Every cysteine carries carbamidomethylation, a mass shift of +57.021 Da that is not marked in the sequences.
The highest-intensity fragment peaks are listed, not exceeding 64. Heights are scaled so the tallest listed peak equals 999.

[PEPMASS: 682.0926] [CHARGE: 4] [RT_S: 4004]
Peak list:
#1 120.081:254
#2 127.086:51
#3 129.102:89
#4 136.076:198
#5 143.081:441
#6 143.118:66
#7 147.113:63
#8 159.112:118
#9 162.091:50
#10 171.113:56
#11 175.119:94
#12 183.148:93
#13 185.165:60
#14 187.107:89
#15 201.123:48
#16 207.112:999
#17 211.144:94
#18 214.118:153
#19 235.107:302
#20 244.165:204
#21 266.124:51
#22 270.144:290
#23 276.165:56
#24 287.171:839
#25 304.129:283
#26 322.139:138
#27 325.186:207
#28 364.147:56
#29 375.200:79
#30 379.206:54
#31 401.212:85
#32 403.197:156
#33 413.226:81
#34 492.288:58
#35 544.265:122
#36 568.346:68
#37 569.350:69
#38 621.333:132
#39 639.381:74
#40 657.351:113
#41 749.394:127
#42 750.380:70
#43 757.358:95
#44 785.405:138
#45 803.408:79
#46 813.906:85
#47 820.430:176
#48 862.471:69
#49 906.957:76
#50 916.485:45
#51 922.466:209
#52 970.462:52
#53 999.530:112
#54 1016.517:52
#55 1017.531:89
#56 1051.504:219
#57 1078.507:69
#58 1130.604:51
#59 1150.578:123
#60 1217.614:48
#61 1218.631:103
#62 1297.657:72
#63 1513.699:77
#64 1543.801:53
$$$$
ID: HQILEQAVEDYAETVHQLSK(+43.01)TSR 0.35
Neutral mass: 2724.341 Da
Marked peaks:
* 175.119 = y1
* 862.471 = y7
* 999.530 = y8
* 266.124 = b2
* 379.206 = b3
* 492.288 = b4
* 621.333 = b5
* 749.394 = b6
* 375.200 = b6++
* 820.430 = b7
* 803.408 = b7-NH3
* 136.076 = imm. Y

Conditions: In terms of species, the sample is from Homo sapiens. The protein sample was treated with trypsin for digestion. The spectra come from Orbitrap Exploris 480, and fragmentation was by HCD.